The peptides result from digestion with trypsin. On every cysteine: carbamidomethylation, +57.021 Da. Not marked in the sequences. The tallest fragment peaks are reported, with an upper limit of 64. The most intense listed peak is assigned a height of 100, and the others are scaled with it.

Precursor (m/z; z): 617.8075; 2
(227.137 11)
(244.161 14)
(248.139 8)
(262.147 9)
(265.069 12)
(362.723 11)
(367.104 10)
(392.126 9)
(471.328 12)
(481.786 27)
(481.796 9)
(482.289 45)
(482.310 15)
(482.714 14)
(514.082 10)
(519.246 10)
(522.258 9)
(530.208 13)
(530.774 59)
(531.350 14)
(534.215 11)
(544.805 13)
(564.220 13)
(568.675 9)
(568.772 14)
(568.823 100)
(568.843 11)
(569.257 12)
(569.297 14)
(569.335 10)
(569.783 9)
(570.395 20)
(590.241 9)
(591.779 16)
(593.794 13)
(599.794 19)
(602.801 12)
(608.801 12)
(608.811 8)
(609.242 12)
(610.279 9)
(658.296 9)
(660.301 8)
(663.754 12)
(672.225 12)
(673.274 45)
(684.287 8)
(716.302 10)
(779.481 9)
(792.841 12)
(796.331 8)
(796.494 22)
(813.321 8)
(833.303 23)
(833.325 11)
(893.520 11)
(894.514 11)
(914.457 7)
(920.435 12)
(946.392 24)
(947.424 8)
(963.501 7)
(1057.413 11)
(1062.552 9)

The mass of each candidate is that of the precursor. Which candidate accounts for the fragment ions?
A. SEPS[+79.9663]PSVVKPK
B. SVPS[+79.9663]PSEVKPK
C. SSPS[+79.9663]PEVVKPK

Which one? C, SSPS[+79.9663]PEVVKPK. b and y ions matched in the spectrum: 3 for A, 2 for B and 6 for C.

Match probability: 99%
Peak labels: [(227.137, "y_2-NH3"), (244.161, "y_2"), (471.328, "y_4"), (481.786, "y_9-H3PO4²⁺"), (522.258, "y_9-NH3²⁺"), (530.774, "y_9²⁺"), (568.823, "precursor-H3PO4²⁺"), (570.395, "y_5"), (608.801, "precursor-H2O²⁺"), (779.481, "y_7-NH3"), (796.494, "y_7"), (963.501, "y_8")]